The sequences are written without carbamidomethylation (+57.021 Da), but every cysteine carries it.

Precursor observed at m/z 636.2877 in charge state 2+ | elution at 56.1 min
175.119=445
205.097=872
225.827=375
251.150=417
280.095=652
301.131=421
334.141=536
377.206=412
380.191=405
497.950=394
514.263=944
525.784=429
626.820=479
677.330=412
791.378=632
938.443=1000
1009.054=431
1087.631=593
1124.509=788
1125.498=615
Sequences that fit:
  FGEFNYHETK (0.99)
PTMs: none | Molecular formula: C59H78N14O18 | Precursor mass error: -0.8 ppm | From protein: Phosphoribosylformylglycinamidine synthase subunit PurL (purL, O67691) | Taxon: Aquifex aeolicus
Peak assignments: 205.10 is b2+, 301.13 is internal YH, 334.14 is b3+, 377.21 is y3+, 514.26 is y4+, 677.33 is y5+, 791.38 is y6+, 938.44 is y7+, 1124.51 is y9+

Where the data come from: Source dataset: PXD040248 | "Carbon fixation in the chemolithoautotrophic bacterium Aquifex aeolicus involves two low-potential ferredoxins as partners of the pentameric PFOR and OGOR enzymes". Species of origin: Aquifex aeolicus. Recorded for this sample: strain: VF5; material: cells; medium: SME mineral medium with thiosulfate under H2/CO2; time: late exponential phase; extract: total protein extract (5% SDS), S-Trap digestion. For digestion, trypsin was used. Instrument = Q Exactive; fragmentation = HCD.